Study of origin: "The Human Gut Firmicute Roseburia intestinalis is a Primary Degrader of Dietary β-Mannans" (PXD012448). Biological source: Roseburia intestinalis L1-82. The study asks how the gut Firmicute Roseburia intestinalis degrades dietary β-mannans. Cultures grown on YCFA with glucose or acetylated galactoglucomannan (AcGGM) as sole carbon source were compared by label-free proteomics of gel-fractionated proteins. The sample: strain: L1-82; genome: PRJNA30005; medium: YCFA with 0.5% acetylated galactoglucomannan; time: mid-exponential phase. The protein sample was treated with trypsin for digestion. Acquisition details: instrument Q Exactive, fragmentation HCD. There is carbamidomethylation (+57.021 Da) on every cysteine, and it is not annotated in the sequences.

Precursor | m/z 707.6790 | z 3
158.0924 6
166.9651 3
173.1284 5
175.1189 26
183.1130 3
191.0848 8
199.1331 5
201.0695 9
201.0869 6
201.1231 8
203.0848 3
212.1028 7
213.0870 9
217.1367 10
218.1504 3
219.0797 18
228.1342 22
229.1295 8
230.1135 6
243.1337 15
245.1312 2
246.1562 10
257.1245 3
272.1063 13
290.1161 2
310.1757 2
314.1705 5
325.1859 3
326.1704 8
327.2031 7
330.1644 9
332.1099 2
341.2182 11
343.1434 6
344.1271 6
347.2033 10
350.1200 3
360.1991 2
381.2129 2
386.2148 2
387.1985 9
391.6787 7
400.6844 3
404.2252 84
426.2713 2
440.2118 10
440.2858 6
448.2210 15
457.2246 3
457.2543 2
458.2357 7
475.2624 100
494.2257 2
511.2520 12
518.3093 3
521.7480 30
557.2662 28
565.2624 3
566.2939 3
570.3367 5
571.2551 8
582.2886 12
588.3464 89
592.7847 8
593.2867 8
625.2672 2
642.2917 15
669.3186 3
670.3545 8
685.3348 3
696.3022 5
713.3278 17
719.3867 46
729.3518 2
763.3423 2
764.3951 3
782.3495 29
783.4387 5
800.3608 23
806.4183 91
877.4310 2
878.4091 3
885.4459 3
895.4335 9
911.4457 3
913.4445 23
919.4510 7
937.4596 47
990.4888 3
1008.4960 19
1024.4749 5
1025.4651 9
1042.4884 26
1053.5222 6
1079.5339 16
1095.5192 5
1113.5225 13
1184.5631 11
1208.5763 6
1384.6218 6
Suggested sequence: MPDLNAASLEAAMSMIAGTAR (secure, 98%)
Precursor mass error: +4.1 ppm
Matched intensity: 84%
Cleavages seen: 17 of 20
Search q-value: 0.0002
Species: Roseburia intestinalis
Precursor neutral mass: 2120.015 Da
Annotation:
y1-NH3: 158.0924
internal SL-CO: 173.1284
y1: 175.1189
internal SL-H2O: 183.1130
internal MS-CO: 191.0848
internal MS-H2O: 201.0695
internal EA: 201.0869
internal SL: 201.1231
internal AM: 203.0848
internal AAS-H2O: 212.1028
internal PD: 213.0870
internal MI-CO: 217.1367
internal MS: 219.0797
internal LN: 228.1342
y2-NH3: 229.1295
internal AAS: 230.1135
internal LE: 243.1337
internal MI: 245.1312
y2: 246.1562
internal NAA: 257.1245
internal AMS-H2O: 272.1063
internal AMS: 290.1161
internal LEA: 314.1705
internal PDL: 326.1704
internal SLE: 330.1644
internal MSM-H2O: 332.1099
b3: 344.1271
y3: 347.2033
internal MSM: 350.1200
y7 2+: 360.1991
y4-H2O: 386.2148
y4-NH3: 387.1985
y4: 404.2252
internal PDLN: 440.2118
y5-H2O: 457.2543
y5-NH3: 458.2357
y5: 475.2624
internal PDLNA: 511.2520
y6-H2O: 570.3367
b5: 571.2551
internal PDLNAA: 582.2886
y6: 588.3464
b6-NH3: 625.2672
b6: 642.2917
a7: 685.3348
b7-NH3: 696.3022
b7: 713.3278
y7: 719.3867
b8-H2O: 782.3495
b8: 800.3608
y8: 806.4183
a9: 885.4459
b9-H2O: 895.4335
b9: 913.4445
y9-H2O: 919.4510
y9: 937.4596
y10-H2O: 990.4888
y10: 1008.4960
b10-H2O: 1024.4749
b10-NH3: 1025.4651
b10: 1042.4884
y11: 1079.5339
b11-H2O: 1095.5192
b11: 1113.5225
b12: 1184.5631
y12: 1208.5763
b14-H2O: 1384.6218